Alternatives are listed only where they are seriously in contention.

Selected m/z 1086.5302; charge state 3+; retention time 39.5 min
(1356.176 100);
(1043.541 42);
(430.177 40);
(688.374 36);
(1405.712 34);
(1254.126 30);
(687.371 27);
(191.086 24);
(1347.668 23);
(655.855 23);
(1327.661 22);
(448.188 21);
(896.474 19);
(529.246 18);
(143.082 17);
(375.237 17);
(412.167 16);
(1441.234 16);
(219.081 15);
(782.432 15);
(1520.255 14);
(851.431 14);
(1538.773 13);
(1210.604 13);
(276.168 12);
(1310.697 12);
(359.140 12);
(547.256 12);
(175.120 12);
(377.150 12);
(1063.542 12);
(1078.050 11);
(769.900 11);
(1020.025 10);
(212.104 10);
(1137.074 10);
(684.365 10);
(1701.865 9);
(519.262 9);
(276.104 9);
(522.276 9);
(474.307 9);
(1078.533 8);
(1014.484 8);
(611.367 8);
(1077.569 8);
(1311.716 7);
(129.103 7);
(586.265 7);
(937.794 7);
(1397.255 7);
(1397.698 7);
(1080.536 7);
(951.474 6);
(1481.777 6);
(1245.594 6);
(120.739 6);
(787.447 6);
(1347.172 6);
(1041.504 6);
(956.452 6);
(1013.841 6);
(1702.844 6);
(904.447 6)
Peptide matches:
- SMGTAVGFSFFSHSIYGGGGPGIFNGNHVVTR [confident, 99%]
Molecular formula: C147H213N41O42S | Calculated monoisotopic mass: 3256.5513 Da | Explained intensity: 78% | Backbone bonds with an ion: 24 of 31 | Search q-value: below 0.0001 | Protein's organism: Methanococcus maripaludis
Fragment annotation: y_1 +R = 175.120, y_2 +T = 276.168, y_3 +V = 375.237, y_4 +V = 474.307, y_5 +H = 611.367, y_7 +GN = 782.432, y_8 +N = 896.474, y_9 +F = 1043.541, y_9++ = 522.276, y_12 +PGI = 1310.697, y_12++ = 655.855, y_13++ +G = 684.365, y_15 +GG = 1481.777, y_16 +G = 1538.773, y_16++ = 769.900, y_17 +Y = 1701.865, y_17++ = 851.431, y_20++ +HSI = 1020.025, y_21++ +S = 1063.542, y_22++ +F = 1137.074, y_23++ +F = 1210.604, y_24++ +S = 1254.126, y_25++ +F = 1327.661, y_26++ +G = 1356.176, y_27++ +V = 1405.712, y_28++ +A = 1441.234, y_30++ +GT = 1520.255, y_30+++ = 1013.841, b_2 +SM = 219.081, b_3 +G = 276.104, b_4 +T = 377.150, b_5 +A = 448.188, b_6 +V = 547.256, y_24-NH3++ = 1245.594, y_26-H2O++ = 1347.172, y_26-NH3++ = 1347.668, b_4-H2O = 359.140, b_5-H2O = 430.177, b_6-H2O = 529.246, b_7-H2O = 586.265, a_2 = 191.086, a_6 = 519.262, parent-H2O+++ = 1080.536, int GGP = 212.104

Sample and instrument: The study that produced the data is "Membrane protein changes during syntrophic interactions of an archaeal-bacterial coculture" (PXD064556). Organisms in this study: Nitratidesulfovibrio vulgaris str. Hildenborough and Methanococcus maripaludis S2. Recorded for this sample: material: whole cells; medium: CCMA medium, anaerobic, 37 °C; time: stationary phase. Proteins were proteolysed with trypsin. The instrument in this experiment was Orbitrap Exploris 480; ions were fragmented by HCD.